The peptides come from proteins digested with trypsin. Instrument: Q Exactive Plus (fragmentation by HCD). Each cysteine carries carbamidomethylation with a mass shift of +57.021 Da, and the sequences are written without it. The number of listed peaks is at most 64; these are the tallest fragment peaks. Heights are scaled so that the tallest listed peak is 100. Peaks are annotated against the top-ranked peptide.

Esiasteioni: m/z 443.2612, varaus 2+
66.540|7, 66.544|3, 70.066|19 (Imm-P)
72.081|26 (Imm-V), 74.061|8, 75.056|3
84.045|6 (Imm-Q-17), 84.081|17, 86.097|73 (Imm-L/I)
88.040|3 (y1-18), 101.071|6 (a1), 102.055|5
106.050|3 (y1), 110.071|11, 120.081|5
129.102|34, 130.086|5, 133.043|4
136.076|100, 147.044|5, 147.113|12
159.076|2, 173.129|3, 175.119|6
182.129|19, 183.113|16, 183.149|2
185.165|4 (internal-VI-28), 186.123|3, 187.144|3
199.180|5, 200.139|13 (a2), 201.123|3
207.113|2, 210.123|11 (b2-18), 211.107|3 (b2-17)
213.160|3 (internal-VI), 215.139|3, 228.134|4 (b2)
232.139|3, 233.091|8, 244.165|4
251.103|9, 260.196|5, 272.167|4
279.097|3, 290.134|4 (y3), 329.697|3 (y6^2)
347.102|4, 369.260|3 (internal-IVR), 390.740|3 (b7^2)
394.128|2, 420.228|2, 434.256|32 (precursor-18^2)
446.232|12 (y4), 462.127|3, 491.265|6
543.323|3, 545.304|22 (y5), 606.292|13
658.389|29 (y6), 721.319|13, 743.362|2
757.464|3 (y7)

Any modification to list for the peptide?
None.

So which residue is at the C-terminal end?
Serine, S.

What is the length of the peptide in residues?
It has 8 residues.

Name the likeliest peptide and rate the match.
QVIVRPSS
How sure: very strong

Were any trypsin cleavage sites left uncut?
The peptide contains none.

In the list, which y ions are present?
y1, y3, y4, y5, y6 and y7.